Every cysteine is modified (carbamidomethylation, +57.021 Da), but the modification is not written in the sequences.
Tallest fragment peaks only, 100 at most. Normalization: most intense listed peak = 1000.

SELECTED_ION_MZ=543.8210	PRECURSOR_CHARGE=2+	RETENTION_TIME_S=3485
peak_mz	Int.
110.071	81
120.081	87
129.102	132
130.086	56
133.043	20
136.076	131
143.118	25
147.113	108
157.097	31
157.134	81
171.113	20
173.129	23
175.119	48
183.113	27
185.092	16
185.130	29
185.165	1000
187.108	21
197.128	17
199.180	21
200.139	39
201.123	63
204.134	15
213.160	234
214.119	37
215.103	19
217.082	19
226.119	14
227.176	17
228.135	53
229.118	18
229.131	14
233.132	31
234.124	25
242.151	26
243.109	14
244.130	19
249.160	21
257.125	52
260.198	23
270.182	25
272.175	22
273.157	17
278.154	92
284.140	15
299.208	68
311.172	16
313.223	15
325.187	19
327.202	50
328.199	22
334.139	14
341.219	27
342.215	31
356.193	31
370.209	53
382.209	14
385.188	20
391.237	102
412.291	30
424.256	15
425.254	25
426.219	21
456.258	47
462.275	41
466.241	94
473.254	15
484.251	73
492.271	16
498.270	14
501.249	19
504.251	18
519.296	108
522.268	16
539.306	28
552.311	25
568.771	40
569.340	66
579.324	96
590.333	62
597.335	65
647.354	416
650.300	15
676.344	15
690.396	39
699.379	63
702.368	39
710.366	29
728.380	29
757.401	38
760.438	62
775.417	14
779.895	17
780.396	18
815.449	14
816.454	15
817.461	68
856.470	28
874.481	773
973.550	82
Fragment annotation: y1 147.11 | y2 278.15 | y3 391.24 | y4 462.28 | y5 519.30 | y6 590.33 | y7 647.35 | y8 760.44 | y9 817.46 | y10 874.48 | y11 973.55 | b2 213.16 | b3 270.18 | b4 327.20 | y1-H2O 129.10 | y1-NH3 130.09 | a2 185.17 | a4 299.21 | int(GI-CO) 143.12 | int(VG) 157.10 | int(AL-CO) 157.13 | int(GI) 171.11 | int(AL) 185.13 | int(VGG) 214.12 | int(GGI) 228.14 | int(IGA) 242.15 | int(GAGA) 257.13
Peptide: LVGGIGAGALMK
Confidence: 99%
Formula: C48H87N13O13S
Monoisotopic mass: 1085.6267 Da
Precursor mass error: +0.7 ppm
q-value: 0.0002
Source protein: Diguanylate cyclase (GQ588_12120, A0A857DJ63)
Residues: 67-78
Observed mass: 1085.627 Da
Specificity: one end was not made by the enzyme
Residues whose order the peaks leave open: none

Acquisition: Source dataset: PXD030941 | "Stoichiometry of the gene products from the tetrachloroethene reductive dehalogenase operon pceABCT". Organism: Dehalobacter restrictus. The protease used was trypsin. Fragment spectra were generated by HCD and measured on Orbitrap Exploris 480.